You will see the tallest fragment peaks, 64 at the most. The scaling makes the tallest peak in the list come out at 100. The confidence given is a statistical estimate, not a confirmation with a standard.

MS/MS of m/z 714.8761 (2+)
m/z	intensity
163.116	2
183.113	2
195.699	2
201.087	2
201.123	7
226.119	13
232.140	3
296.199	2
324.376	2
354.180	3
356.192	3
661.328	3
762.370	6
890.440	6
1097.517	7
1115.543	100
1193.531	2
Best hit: VTIPQQTGNQSQK
Confidence: 0.90
Share of listed intensity explained: 91% | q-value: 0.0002 | Species: Caenorhabditis elegans | Observed mass: 1427.738 Da
What each peak is: 661.328 y6, 762.370 y7, 890.440 y8, 1115.543 y10, 201.123 b2, 1097.517 y10-H2O, 183.113 b2-H2O, 296.199 b3-H2O, 226.119 int. PQ, 354.180 int. PQQ

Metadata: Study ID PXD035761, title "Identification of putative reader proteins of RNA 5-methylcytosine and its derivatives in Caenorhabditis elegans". The sample originates from Caenorhabditis elegans. Experimental condition: material: whole worm lysate, RNA bait pulldown; time: gravid adult; medium: NGM plates with E. coli HB101. Proteins were proteolysed with trypsin. MS used: Q Exactive. These are deconvoluted peaks, so an ion of higher charge, the precursor included, can appear at its 1+ m/z.